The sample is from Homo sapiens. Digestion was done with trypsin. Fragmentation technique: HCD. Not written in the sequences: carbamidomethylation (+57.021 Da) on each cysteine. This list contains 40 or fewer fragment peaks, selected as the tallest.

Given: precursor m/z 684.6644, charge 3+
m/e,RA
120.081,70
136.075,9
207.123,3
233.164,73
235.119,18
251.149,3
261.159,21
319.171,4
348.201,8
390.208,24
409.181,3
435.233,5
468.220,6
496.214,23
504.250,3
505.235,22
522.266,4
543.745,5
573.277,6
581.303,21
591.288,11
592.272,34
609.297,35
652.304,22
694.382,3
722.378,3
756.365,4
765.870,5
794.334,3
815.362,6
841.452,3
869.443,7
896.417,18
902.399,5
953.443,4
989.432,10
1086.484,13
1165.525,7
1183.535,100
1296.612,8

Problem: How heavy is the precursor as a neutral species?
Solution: The calculation (m/z − 1.00728) × 3 returns 2050.971 Da.

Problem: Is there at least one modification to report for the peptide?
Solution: Yep: deamidation on N15.

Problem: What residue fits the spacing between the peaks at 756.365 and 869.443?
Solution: The distance between the peaks is 113.078, which fits the residue mass of leucine or isoleucine (L/I), 113.084.

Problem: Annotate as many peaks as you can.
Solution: 319.171 y(3) +SGR, 390.208 y(4) +A, 505.235 y(5) +N(+0.98), 652.304 y(6) +F, 815.362 y(7) +Y, 902.399 y(8) +S, 989.432 y(9) +S, 1086.484 y(10) +P, 543.745 y(10)++, 1183.535 y(11) +P, 592.272 y(11)++, 1296.612 y(12) +L, 765.870 y(14)++ +PH, 896.417 y(17)++ +SSS, 261.159 b(2) +FL, 756.365 b(7), 869.443 b(8) +L, 435.233 b(8)++, 1165.525 y(11)-H2O, 233.164 a(2), 841.452 a(8), 207.123 internal PH-CO, 235.119 internal PH, 251.149 internal HL, 348.201 internal PHL, 409.181 internal SSPH, 120.081 immonium F, 136.075 immonium Y

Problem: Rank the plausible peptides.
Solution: FLSSSPHLPPSSYFN(+0.98)ASGR
Confidence in the match: 99%
Other contenders: none close